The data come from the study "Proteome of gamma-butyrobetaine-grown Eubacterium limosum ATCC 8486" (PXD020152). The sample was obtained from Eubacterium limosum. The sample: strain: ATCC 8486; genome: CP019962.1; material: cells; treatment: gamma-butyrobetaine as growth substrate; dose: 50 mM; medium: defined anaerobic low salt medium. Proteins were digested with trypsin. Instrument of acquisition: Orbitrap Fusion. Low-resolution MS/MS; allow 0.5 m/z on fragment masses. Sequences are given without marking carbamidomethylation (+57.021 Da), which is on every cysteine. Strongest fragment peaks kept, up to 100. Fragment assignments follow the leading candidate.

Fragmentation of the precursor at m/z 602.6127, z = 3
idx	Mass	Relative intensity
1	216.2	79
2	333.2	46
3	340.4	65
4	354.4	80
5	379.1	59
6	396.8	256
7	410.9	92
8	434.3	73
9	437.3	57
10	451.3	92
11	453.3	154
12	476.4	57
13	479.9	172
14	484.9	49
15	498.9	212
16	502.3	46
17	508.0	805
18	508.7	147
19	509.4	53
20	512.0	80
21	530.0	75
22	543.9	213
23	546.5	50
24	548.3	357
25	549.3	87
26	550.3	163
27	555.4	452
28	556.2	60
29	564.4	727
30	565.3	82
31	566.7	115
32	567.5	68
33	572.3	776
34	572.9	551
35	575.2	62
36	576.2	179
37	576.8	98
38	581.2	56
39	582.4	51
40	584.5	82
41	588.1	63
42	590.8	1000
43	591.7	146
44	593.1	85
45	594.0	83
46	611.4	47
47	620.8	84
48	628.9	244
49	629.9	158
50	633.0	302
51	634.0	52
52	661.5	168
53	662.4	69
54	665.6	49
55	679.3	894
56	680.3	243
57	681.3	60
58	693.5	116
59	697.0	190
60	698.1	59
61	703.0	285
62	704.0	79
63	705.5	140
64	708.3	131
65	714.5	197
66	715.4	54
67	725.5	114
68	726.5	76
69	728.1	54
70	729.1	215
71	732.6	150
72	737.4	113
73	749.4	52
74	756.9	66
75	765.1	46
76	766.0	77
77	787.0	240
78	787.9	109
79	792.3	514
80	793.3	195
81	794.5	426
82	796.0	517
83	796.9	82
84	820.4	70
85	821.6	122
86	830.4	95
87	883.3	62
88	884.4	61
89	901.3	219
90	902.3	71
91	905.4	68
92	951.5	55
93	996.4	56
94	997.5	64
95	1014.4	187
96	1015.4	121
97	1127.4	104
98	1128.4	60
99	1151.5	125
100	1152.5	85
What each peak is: y3 +GEK at 333.2, y4 +T at 434.3, y5 +N at 548.3, y6 +M at 679.3, y7 +L at 792.3, y7^2 at 396.8, y8 +L at 905.4, y8^2 at 453.3, y13^2 at 714.5, y14^2 +Y at 796.0, b2 +NT at 216.2, b3 +Y at 379.1, b8 at 901.3, b8^2 at 451.3, b9 +L at 1014.4, b9^2 at 508.0, b10 +L at 1127.4, b10^2 at 564.4, b13^2 +MNT at 737.4, b15^2 +GE at 830.4, y14-H2O^2 at 787.0, b6-H2O at 576.2, b8-H2O at 883.3, b9-H2O at 996.4, b9-H2O^2 at 498.9, b10-H2O^2 at 555.4, b11-H2O^2 at 620.8, y5 M+1 at 549.3, y6 M+1 at 680.3, y7 M+1 at 793.3, b8 M+1 at 902.3, b9 M+1 at 1015.4, b10 M+1 at 1128.4
Best candidate: NTYGTGCFLLMNTGEK
Posterior probability: 0.99
Chemical formula: C77H120N20O26S2
Calculated monoisotopic mass: 1804.8124 Da
Bonds covered: 9 of 15
From protein: Glycerol kinase (glpK, A0AAC9W3D5)
Location: 261-276